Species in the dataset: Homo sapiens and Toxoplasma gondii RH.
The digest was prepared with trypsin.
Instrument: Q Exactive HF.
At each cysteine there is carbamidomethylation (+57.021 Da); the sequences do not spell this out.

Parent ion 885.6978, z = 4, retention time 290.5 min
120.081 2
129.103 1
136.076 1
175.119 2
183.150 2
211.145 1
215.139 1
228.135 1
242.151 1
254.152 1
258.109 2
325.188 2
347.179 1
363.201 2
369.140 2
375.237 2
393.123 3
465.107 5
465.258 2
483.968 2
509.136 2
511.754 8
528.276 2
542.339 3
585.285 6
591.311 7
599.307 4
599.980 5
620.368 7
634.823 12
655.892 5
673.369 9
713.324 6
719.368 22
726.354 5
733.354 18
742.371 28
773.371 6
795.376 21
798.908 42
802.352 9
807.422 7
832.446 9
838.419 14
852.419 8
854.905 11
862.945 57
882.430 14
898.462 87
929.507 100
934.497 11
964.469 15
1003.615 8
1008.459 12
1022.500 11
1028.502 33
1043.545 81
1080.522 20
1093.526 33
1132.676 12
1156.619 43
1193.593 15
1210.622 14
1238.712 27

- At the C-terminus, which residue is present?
  Arginine (R)

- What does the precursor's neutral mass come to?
  First m/z − 1.00728, then × 4: 3538.762 Da.

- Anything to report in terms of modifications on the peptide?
  Nope.

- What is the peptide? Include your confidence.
    RGTTAVSPDHFVSQLQAMEEQALNPIQSESLR, 99%

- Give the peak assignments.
  imm. F at 120.081, y1+ at 175.119, internal-PI-CO at 183.150, internal-PI at 211.145, internal-LN at 228.135, internal-QL at 242.151, internal-EQ at 258.109, internal-LNP at 325.188, y3+ at 375.237, y8++ at 465.258, b10++ at 511.754, b11++ at 585.285, y5+ at 591.311, b17+++ at 599.307, b12++ at 634.823, b7+ at 673.369, y6+ at 719.368, b14-H2O++ at 733.354, b14++ at 742.371, b22+++ at 795.376, b15++ at 798.908, y14++ at 807.422, y7+ at 832.446, b16++ at 862.945, b17++ at 898.462, y8+ at 929.507, b10+ at 1022.500, b19++ at 1028.502, y9+ at 1043.545, y10+ at 1156.619, y11-NH3+ at 1210.622

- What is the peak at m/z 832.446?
  The ion observed at m/z 832.446 is y7+. It represents the last 7 residues (IQSESLR), charge 1+.